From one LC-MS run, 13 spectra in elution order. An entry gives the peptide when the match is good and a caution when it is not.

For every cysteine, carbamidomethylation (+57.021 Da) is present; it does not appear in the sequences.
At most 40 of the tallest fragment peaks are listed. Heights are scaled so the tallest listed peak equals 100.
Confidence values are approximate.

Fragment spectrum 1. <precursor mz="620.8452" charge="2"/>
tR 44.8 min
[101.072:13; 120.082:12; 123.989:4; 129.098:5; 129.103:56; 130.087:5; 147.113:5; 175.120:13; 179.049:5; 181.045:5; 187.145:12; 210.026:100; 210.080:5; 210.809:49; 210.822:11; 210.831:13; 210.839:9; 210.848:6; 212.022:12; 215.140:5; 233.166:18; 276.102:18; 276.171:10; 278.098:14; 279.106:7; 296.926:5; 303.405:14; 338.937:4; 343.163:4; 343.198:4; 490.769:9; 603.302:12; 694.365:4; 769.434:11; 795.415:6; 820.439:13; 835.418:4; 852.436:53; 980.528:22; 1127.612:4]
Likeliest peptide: IFKGTNYNKR (secure)
Modifications: none
Observed mass: 1239.676 Da
Interpreted peaks:
120.082	Imm-F
175.120	y1
233.166	a2
490.769	y8++
694.365	y5
795.415	y6
852.436	y7
980.528	y8

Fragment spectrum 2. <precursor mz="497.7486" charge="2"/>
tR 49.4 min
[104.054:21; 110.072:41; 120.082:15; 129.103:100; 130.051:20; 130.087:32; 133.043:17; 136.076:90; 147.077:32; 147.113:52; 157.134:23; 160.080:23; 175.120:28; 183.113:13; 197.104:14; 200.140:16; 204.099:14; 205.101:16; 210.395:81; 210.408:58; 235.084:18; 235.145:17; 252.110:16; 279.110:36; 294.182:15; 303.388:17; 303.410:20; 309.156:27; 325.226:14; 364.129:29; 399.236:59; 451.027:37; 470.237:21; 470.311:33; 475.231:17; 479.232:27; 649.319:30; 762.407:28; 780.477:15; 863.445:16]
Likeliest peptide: MTIAESSQK (secure)
Modifications: none
Source protein: Insulin-degrading enzyme (Ide, P22817)
Species: Drosophila melanogaster
Observed mass: 993.483 Da
Interpreted peaks:
104.054	Imm-M
129.103	y1-H2O
130.087	y1-NH3
147.113	y1
205.101	a2
649.319	y6
762.407	y7
863.445	y8

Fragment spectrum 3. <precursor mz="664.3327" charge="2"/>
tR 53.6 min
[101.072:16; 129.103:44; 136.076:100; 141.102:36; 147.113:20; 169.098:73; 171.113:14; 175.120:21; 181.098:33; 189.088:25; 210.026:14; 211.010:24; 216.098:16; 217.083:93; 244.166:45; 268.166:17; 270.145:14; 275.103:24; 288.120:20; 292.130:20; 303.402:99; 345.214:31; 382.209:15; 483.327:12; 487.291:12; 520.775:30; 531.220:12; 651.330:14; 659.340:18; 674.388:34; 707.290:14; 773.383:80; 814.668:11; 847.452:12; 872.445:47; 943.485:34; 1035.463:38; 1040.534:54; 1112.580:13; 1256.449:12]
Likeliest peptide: TDAPAVNGDAATPK (secure)
Modifications: none
Source protein: A-kinase anchor protein 200 (Akap200, Q9VLL3)
Species: Drosophila melanogaster
Observed mass: 1326.651 Da
Interpreted peaks:
129.103	y1-H2O
141.102	int. AP-CO
147.113	y1
169.098	int. AP
171.113	int. AV
189.088	a2
217.083	b2
244.166	y2
268.166	int. PAV
270.145	int. ATP
288.120	b3
345.214	y3
382.209	int. PAVN
487.291	y5
520.775	y11++
659.340	y7
773.383	y8
872.445	y9
943.485	y10
1040.534	y11

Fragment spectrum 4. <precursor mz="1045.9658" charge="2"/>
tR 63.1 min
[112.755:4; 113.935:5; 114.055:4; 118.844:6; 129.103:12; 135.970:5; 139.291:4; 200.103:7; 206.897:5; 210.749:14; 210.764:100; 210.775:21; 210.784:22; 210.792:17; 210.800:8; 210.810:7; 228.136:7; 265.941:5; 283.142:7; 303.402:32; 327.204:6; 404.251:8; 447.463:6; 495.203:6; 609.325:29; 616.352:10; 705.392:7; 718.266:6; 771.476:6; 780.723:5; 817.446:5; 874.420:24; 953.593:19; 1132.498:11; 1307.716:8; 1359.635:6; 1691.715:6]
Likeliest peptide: QATVGDCNIEEPEDEEKK (probable)
Modifications: only the fixed ones
Source protein: Acyl-CoA binding protein 6, isoform A (Acbp6, Q9VS21)
Species: Drosophila melanogaster
Observed mass: 2089.917 Da
Interpreted peaks:
129.103	y1-H2O
200.103	b2
283.142	b3-H2O
404.251	y3
874.420	y7
1132.498	y9
1359.635	y11
1691.715	y14

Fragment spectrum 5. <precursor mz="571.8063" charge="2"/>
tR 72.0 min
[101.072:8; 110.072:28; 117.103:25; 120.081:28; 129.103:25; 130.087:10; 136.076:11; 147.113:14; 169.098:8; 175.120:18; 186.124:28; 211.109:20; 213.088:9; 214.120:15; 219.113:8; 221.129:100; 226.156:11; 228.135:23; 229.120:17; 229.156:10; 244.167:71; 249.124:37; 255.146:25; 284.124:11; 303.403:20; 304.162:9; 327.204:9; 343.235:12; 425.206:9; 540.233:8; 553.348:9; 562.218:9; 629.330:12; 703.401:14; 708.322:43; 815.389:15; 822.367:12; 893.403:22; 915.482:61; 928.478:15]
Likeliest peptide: VQPDSQDLLK (probable)
Modifications: none
Source protein: asparagine--tRNA ligase (AsnRS-m, Q7JZR5)
Species: Drosophila melanogaster
Observed mass: 1141.598 Da
Interpreted peaks:
101.072	Imm-Q
129.103	y1-H2O
130.087	y1-NH3
147.113	y1
211.109	b2-NH3
228.135	b2
703.401	y6
915.482	y8

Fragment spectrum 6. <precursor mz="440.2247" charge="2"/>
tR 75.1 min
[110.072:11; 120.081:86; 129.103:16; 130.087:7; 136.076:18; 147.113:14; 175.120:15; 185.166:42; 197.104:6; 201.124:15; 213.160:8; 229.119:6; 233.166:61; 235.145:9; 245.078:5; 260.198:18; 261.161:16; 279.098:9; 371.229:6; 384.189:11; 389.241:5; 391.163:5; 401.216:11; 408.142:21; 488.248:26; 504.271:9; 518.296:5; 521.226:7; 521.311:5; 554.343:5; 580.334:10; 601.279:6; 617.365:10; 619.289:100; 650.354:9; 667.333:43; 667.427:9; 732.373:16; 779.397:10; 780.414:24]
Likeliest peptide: FLMSPER (secure)
Modifications: none
Source protein: von Willebrand factor A domain-containing protein 8 (c12.2, M9PHH0)
Species: Drosophila melanogaster
Observed mass: 878.435 Da
Interpreted peaks:
120.081	Imm-F
175.120	y1
233.166	a2
261.161	b2
384.189	y3-NH3
401.216	y3
488.248	y4
601.279	y5-H2O
619.289	y5
732.373	y6

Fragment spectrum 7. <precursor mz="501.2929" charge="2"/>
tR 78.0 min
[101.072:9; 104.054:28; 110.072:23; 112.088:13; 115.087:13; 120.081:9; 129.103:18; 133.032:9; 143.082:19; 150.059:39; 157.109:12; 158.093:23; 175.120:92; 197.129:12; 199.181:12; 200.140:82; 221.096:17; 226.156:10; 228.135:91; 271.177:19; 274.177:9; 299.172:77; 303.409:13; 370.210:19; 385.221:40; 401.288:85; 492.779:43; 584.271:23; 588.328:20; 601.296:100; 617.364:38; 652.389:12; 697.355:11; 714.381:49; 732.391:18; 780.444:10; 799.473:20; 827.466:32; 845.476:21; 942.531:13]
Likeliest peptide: RLDTDLLR (secure)
Modifications: none
Source protein: Large ribosomal subunit protein uL30m (mRpL30, Q8SYI9)
Species: Drosophila melanogaster
Observed mass: 1000.571 Da
Interpreted peaks:
112.088	Imm-R-NH3
157.109	y1-H2O
158.093	y1-NH3
175.120	y1
271.177	y2-NH3
385.221	b3
401.288	y3
492.779	prec-NH3++
584.271	b5-NH3
601.296	b5
617.364	y5
697.355	b6-NH3
714.381	b6
732.391	y6
799.473	a7
827.466	b7
845.476	y7

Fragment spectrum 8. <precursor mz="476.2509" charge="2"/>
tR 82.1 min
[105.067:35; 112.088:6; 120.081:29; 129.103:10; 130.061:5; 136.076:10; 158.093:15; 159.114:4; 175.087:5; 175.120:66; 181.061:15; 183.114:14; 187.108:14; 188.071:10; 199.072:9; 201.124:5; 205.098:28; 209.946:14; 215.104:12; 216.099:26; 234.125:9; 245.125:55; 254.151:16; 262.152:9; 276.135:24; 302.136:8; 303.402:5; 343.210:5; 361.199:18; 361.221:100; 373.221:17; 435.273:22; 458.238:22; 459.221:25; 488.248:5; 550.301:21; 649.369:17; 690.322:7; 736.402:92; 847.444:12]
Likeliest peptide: SQSVDFLR (secure)
Modifications: none
Source protein: Frataxin homolog, mitochondrial (fh, Q9W385)
Species: Drosophila melanogaster
Observed mass: 950.487 Da
Interpreted peaks:
112.088	Imm-R-NH3
120.081	Imm-F
158.093	y1-NH3
175.120	y1
199.072	b2-NH3
216.099	b2
302.136	int. SVD
435.273	y3
550.301	y4
649.369	y5
736.402	y6

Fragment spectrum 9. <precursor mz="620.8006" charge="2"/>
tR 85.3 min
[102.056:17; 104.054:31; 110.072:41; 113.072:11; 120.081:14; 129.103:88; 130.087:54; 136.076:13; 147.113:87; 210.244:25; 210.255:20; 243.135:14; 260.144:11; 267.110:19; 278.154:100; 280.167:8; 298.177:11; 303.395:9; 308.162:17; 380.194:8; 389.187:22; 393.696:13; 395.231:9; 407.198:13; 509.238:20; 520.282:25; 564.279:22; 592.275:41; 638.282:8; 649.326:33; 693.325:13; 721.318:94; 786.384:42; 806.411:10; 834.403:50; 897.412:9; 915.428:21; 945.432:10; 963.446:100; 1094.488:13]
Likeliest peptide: [Gln->pyro-Glu]-QTIEHEIEMK (secure)
Modifications: cyclisation to pyroglutamate on the N-terminus
Source protein: ATPase family AAA domain-containing protein 3A homolog (bor, Q9VEX6)
Species: Drosophila melanogaster
Observed mass: 1239.587 Da
Interpreted peaks:
102.056	Imm-E
104.054	Imm-M
110.072	Imm-H
129.103	y1-H2O
130.087	y1-NH3
147.113	y1
243.135	int. IE
260.144	y2-H2O
267.110	int. EH
278.154	y2
298.177	a3
308.162	b3-H2O
380.194	int. IEH
389.187	y3-H2O
393.696	y6++
407.198	y3
509.238	int. IEHE
520.282	y4
564.279	a5
592.275	b5
649.326	y5
693.325	a6
721.318	b6
786.384	y6
806.411	a7
834.403	b7
897.412	y7-H2O
915.428	y7
945.432	b8-H2O
963.446	b8
1094.488	b9

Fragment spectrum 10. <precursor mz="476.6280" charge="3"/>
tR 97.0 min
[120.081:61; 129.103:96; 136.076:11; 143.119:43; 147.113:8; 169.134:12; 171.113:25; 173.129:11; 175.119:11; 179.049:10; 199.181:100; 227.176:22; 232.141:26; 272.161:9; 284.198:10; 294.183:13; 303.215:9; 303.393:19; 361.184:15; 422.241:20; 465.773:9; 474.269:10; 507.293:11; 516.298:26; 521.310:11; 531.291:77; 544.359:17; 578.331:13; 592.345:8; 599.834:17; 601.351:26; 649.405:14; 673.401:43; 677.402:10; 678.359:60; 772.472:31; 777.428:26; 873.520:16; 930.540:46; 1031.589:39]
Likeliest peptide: LLGLTGTVEQIRK (secure)
Modifications: none
Source protein: AT19154p (Scox, Q9VMX4)
Species: Drosophila melanogaster
Observed mass: 1426.862 Da
Interpreted peaks:
129.103	y1-H2O
143.119	int. LG-CO
147.113	y1
171.113	int. LG
199.181	a2
227.176	b2
272.161	int. GLT
284.198	b3
303.215	y2
465.773	y8++
507.293	y9-H2O++
516.298	y9++
544.359	y4
592.345	y11-H2O++
601.351	y11++
673.401	y5
772.472	y6
873.520	y7
930.540	y8
1031.589	y9

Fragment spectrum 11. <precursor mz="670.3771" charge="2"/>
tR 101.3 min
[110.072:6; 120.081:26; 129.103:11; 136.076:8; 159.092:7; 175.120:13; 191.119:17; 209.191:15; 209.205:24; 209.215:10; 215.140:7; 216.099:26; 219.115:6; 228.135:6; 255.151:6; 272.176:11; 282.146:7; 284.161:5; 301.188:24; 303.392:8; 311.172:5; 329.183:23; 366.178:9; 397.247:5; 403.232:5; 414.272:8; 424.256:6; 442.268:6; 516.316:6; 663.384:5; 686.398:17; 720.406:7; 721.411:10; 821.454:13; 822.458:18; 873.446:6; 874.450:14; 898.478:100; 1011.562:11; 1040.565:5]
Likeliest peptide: TGGLLPDVNANIR (probable)
Modifications: none
Source protein: DEAD box protein 21E2 (Dbp21E2, Q9VPT3)
Species: Drosophila melanogaster
Observed mass: 1338.740 Da
Interpreted peaks:
175.120	y1
216.099	b3
228.135	int. GGL
301.188	a4
311.172	b4-H2O
329.183	b4
414.272	a5
424.256	b5-H2O
442.268	b5
686.398	y6
898.478	y8
1011.562	y9

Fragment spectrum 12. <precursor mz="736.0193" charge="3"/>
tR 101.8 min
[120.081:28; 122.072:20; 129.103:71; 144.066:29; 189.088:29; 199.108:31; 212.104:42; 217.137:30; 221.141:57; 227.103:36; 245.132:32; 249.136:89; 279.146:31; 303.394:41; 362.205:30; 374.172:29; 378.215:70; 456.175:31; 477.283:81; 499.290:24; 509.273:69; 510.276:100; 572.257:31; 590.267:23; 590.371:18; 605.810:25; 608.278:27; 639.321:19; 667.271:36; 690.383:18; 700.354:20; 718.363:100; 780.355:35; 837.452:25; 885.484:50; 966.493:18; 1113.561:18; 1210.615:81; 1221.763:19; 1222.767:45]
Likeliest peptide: DTPEDNPNIPFEFTAENKK (probable)
Modifications: none
Source protein: GH08937p (ND-24, Q7JYN2)
Species: Drosophila melanogaster
Observed mass: 2205.036 Da
Interpreted peaks:
120.081	Imm-F
129.103	y1-H2O
189.088	a2
605.810	y10++
690.383	y6
837.452	y7
966.493	y8
1113.561	y9
1210.615	y10

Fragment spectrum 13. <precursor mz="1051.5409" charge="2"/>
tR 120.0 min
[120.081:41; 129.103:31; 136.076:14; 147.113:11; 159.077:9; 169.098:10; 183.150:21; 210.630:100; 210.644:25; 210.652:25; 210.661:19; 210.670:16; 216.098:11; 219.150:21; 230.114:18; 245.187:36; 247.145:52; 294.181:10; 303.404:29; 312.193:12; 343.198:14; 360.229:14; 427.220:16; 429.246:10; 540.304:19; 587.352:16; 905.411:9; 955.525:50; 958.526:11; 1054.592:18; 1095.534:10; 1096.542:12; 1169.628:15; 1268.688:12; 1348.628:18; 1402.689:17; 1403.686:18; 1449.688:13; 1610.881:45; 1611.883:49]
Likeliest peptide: LPLTDLTGCLINHQTYDK (favoured) / LPTLDLTGCLINHQTYDK (outside chance)
The peaks leave doubt about the order of one residue pair.
Observed mass: 2101.067 Da
Interpreted peaks (best match):
129.103	y1-H2O
136.076	Imm-Y
147.113	y1
183.150	a2
540.304	b5
905.411	y7
1348.628	y11
1449.688	y12

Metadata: Sample: Drosophila melanogaster. Protease: trypsin. For these spectra the fragmentation method was HCD.